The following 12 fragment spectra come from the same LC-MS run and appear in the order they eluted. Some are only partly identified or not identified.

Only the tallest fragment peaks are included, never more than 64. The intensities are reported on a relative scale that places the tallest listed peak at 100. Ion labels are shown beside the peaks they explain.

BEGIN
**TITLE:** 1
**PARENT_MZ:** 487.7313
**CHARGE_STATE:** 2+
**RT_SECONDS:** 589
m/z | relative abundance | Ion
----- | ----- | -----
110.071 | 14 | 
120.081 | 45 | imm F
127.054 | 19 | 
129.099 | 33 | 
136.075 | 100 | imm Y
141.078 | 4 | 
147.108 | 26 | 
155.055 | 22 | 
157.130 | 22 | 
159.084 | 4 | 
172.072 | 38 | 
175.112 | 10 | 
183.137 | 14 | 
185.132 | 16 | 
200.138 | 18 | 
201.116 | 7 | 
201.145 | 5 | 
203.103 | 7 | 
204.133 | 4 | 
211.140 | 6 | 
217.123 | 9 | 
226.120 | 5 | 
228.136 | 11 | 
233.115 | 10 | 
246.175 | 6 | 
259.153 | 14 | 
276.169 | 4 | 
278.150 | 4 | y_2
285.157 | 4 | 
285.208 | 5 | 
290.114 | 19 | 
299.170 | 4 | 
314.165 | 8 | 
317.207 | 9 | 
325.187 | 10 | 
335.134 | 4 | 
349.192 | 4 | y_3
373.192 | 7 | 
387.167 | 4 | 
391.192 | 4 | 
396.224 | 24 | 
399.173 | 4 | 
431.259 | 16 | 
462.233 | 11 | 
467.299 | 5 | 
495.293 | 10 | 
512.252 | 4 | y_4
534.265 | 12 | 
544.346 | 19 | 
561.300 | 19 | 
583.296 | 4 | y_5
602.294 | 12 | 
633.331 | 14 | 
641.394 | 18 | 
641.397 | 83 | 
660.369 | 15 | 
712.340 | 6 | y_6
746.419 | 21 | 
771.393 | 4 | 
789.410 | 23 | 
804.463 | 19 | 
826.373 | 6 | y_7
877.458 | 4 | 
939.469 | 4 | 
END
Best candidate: FNEAYAMK as its M+1 isotope
P(correct): 0.85
Calculated mass: 972.4375 Da

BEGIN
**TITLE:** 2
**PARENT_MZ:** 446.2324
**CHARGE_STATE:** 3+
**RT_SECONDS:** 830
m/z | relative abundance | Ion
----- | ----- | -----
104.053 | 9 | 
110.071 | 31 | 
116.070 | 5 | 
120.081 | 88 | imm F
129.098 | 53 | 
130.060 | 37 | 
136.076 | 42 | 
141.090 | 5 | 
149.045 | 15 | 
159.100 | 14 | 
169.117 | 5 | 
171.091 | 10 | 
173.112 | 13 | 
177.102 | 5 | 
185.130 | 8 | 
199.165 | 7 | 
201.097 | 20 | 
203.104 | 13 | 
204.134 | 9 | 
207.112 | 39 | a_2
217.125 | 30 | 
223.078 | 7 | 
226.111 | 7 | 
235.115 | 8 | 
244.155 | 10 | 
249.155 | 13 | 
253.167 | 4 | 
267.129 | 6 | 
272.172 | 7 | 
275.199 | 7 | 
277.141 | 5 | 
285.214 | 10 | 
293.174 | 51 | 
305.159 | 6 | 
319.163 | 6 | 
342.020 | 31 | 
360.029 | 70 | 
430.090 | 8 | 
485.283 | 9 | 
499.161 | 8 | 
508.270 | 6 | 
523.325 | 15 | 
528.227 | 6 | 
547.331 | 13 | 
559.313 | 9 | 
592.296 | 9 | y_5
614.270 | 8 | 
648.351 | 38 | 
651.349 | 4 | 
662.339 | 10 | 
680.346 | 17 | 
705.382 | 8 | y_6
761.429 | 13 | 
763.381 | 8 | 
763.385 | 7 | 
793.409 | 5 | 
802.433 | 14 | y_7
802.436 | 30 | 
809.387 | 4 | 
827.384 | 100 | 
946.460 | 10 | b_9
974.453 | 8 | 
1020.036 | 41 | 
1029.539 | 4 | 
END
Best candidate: SFEAVPLDSDKK as its M+1 isotope
P(correct): 0.35

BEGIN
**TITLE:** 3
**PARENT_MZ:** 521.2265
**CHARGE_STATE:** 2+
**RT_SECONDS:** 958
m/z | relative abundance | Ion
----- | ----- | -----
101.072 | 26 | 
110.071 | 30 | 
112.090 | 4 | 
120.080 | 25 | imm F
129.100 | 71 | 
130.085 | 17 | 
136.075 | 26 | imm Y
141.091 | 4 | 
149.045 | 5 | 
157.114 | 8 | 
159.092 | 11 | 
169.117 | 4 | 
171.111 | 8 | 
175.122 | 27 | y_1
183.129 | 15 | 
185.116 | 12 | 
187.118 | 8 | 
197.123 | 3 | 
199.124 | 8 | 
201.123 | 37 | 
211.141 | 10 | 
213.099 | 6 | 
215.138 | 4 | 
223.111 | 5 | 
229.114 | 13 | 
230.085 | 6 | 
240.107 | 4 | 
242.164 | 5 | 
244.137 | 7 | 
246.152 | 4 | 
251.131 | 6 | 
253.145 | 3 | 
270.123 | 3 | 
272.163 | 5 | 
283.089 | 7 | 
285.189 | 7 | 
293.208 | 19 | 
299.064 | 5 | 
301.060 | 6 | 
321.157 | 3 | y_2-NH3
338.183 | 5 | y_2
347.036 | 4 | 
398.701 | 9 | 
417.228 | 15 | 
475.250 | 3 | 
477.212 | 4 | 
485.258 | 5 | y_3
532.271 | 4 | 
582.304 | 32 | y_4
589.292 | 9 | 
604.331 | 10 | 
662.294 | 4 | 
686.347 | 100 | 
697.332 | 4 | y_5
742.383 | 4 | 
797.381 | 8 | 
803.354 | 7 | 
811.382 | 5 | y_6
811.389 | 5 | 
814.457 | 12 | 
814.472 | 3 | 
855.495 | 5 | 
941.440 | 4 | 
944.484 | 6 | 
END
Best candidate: DNNDPFYR as its M+1 isotope
P(correct): 0.90
Calculated mass: 1039.4359 Da

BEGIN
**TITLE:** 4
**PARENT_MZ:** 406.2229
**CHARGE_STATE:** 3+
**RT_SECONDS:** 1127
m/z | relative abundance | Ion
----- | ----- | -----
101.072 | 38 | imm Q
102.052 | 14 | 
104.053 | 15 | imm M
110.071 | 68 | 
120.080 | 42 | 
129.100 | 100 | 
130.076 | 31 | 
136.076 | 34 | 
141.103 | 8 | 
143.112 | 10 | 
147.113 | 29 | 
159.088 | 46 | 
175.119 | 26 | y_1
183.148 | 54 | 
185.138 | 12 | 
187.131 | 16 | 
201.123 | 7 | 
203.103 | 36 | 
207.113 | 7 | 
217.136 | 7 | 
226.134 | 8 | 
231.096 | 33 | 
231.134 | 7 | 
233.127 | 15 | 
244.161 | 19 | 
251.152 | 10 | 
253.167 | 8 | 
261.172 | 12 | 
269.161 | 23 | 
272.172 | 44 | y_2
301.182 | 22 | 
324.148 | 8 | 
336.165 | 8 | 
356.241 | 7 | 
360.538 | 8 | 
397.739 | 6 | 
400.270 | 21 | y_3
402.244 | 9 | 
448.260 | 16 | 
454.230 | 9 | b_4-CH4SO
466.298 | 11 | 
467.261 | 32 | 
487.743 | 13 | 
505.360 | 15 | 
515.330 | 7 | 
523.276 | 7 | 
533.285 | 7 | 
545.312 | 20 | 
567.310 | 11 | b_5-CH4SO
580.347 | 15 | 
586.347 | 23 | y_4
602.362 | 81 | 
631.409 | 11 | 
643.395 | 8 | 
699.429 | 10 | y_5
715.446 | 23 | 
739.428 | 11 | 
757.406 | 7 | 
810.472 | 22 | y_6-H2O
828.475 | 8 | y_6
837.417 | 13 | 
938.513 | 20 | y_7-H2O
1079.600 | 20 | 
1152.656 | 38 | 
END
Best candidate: M(+15.99)LQELWKPR
P(correct): 0.90
Calculated mass: 1215.6434 Da

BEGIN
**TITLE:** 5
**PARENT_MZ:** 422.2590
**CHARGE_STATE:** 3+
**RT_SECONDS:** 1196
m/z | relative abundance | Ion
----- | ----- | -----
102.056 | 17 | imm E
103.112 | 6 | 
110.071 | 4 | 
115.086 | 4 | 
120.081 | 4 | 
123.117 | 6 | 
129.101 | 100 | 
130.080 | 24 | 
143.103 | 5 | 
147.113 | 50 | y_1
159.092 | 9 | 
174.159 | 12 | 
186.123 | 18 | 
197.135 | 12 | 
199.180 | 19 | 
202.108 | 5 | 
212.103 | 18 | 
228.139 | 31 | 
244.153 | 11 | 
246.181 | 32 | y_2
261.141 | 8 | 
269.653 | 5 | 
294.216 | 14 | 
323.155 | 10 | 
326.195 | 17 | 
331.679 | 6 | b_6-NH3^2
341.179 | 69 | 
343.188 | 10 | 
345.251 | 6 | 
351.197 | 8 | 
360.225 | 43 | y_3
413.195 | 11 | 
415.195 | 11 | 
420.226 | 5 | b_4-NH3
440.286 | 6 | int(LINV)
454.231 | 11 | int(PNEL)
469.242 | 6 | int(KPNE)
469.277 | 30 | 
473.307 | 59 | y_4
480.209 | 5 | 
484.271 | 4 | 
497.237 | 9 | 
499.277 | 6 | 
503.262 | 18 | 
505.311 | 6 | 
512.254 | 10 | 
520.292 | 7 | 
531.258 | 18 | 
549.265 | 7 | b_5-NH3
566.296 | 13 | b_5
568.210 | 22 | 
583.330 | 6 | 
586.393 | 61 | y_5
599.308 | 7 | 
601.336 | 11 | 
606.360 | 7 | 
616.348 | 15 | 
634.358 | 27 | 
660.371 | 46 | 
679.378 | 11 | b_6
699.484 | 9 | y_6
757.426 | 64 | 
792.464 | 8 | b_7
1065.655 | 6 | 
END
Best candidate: PKPNELLINVK
P(correct): 0.90
Calculated mass: 1263.7551 Da

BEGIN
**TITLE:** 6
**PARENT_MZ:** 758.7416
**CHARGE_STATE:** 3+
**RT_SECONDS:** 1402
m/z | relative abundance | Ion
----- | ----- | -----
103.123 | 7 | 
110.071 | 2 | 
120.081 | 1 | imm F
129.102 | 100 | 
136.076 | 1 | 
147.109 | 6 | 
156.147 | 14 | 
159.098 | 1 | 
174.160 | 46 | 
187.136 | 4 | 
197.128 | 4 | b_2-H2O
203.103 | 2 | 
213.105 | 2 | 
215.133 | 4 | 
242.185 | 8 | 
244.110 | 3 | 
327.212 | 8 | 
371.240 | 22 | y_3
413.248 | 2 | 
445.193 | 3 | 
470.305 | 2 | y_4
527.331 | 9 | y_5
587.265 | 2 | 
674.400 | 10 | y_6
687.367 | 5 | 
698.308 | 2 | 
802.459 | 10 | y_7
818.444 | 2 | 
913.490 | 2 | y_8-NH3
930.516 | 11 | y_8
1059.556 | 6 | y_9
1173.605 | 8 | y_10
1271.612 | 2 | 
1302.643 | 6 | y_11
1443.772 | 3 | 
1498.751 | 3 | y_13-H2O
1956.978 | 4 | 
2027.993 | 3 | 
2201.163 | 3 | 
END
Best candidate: TLISWRLTENEQQFGVPVR as its M+1 isotope
P(correct): 0.99
Calculated mass: 2272.1964 Da

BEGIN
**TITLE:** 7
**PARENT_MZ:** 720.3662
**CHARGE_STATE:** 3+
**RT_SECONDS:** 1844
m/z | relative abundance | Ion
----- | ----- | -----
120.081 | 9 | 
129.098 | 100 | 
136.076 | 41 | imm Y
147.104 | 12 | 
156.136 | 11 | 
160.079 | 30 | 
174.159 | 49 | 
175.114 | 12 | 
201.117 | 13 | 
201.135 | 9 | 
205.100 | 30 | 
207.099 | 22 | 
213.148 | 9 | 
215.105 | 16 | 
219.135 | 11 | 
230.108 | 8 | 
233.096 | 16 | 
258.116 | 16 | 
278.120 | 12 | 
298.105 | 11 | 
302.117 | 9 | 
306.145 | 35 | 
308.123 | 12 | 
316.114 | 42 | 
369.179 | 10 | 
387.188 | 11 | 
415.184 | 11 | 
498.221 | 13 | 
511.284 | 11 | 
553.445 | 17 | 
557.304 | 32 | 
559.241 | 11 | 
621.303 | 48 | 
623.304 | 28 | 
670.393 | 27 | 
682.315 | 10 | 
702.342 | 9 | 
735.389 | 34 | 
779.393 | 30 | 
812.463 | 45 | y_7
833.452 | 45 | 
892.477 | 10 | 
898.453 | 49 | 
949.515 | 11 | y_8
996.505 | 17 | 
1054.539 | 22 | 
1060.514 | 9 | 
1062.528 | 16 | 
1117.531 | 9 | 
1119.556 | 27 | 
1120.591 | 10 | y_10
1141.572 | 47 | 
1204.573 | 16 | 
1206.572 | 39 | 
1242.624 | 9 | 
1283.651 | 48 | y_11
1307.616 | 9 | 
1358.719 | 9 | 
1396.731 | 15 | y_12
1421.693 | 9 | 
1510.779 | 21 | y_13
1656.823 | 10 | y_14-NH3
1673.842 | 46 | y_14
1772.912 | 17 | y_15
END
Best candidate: AGEQVYNIYGNHPNAEILR as its M+1 isotope
P(correct): 0.90
Calculated mass: 2157.0603 Da

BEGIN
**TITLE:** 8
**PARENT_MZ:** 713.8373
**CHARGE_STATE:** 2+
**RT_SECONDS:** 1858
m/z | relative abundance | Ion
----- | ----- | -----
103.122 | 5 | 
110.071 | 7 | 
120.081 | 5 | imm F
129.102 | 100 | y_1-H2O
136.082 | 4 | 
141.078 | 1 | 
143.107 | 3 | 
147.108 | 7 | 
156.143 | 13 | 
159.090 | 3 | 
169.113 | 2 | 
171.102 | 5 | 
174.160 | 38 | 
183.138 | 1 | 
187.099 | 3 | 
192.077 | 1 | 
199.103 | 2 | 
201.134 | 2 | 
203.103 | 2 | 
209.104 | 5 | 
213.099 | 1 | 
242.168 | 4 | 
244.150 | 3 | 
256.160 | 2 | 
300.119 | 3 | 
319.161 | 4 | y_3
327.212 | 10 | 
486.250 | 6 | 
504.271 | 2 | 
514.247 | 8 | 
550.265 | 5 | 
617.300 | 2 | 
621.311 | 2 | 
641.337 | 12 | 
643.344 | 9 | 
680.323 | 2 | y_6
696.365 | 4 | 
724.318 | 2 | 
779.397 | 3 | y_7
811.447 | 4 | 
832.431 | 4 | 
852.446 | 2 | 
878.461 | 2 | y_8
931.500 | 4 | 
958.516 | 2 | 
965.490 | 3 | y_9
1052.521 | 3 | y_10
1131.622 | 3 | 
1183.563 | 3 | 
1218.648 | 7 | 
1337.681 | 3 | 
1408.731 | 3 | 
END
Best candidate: ADSTSSVVDFVN(+0.98)GK
P(correct): 0.35

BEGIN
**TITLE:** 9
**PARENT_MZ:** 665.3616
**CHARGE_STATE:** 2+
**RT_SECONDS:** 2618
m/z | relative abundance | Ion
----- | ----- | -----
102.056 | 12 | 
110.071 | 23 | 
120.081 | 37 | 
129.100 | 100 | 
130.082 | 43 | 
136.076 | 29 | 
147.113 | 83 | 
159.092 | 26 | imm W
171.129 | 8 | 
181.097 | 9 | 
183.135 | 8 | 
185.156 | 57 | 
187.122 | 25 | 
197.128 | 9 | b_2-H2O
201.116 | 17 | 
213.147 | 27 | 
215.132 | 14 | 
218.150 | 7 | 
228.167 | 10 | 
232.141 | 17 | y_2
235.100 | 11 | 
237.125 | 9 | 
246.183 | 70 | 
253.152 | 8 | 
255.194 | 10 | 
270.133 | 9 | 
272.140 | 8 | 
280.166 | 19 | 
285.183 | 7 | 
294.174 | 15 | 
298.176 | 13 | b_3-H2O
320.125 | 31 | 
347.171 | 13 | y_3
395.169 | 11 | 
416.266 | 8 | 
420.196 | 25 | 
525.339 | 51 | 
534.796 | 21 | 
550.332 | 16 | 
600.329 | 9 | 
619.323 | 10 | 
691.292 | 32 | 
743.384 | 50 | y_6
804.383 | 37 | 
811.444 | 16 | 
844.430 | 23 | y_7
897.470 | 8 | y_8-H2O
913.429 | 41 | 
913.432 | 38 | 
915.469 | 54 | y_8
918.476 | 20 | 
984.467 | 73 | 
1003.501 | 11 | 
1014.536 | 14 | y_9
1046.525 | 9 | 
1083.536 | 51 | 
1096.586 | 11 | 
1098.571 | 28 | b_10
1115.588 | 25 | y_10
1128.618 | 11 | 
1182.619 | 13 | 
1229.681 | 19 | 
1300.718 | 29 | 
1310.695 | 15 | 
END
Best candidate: ITTVATPWLDGR
P(correct): 0.99
Calculated mass: 1328.7089 Da

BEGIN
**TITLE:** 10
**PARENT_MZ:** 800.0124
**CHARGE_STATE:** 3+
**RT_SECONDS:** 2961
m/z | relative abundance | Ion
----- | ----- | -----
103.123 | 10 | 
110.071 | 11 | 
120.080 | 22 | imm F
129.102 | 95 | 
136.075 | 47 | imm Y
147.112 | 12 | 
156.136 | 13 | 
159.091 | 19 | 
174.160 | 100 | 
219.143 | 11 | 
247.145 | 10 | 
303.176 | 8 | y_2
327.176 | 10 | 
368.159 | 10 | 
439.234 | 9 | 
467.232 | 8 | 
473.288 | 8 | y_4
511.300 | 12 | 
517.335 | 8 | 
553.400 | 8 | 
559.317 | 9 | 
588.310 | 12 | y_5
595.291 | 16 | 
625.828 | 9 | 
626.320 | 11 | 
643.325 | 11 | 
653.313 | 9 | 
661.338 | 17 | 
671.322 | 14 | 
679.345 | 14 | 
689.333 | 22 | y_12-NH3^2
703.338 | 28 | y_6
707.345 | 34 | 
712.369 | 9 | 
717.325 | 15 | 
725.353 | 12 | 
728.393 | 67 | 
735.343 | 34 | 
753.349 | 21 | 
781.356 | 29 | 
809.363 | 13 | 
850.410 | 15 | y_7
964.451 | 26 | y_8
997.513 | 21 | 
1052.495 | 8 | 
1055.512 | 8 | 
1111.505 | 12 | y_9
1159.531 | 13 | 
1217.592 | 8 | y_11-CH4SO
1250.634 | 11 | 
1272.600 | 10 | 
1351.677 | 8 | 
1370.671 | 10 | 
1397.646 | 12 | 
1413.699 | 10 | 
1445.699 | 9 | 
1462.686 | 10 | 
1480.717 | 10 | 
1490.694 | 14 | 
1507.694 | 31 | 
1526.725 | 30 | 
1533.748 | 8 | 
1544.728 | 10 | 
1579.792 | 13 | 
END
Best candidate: ESYYEEDSLGLM(+15.99)NFDDAVQR as its M+1 isotope
P(correct): 0.90
Calculated mass: 2396.0114 Da

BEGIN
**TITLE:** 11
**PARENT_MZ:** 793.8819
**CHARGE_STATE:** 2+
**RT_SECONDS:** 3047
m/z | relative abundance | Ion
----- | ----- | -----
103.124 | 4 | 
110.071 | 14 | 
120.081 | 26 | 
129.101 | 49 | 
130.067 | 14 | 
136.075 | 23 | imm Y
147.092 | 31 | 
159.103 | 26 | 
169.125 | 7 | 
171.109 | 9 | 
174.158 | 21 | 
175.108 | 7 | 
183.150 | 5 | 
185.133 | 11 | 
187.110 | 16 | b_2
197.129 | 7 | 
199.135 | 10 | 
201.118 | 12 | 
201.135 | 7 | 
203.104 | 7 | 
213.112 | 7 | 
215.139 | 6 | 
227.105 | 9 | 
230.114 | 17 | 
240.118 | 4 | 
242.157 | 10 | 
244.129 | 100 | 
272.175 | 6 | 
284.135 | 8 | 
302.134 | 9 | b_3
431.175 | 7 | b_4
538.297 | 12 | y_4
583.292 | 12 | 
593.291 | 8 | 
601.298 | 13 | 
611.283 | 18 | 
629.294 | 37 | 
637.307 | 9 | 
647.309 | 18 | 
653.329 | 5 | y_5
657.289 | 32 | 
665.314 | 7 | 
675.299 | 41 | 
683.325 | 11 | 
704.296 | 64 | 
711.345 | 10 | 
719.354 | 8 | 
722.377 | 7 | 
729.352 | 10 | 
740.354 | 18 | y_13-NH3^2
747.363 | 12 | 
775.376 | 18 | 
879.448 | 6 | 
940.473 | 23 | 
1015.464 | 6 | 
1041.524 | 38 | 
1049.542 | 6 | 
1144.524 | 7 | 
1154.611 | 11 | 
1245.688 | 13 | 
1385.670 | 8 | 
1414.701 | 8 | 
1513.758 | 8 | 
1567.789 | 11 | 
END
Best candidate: SVDEQTSLADYVTR as its M+3 isotope
P(correct): 0.45

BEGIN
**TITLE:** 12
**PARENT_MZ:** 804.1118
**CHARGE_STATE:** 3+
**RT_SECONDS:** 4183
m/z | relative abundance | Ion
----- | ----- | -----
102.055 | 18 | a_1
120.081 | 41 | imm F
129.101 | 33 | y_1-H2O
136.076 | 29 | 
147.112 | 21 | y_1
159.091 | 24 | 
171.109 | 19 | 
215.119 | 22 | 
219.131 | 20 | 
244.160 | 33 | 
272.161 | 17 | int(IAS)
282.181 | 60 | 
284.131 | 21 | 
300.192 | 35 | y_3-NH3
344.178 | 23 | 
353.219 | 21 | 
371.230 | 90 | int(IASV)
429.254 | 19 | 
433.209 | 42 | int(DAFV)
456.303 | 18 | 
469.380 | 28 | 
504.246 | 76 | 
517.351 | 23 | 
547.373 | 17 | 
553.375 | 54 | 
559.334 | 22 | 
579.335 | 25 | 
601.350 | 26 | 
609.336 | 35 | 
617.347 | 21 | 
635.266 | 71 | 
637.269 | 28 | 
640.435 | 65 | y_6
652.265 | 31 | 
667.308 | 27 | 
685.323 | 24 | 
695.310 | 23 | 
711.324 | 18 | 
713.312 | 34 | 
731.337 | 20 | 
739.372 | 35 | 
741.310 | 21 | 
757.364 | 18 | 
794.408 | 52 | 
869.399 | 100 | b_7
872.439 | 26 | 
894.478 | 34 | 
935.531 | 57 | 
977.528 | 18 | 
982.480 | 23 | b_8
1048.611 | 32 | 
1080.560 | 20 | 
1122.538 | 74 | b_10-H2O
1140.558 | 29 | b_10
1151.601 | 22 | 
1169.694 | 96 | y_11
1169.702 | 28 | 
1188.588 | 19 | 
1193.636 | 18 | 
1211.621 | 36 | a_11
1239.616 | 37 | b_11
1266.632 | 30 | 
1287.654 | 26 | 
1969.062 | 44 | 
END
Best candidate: ERPEVEEIASVPDAFVPIIGIK as its M+2 isotope
P(correct): 0.90
Calculated mass: 2407.2999 Da

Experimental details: Proteolysis was carried out with trypsin.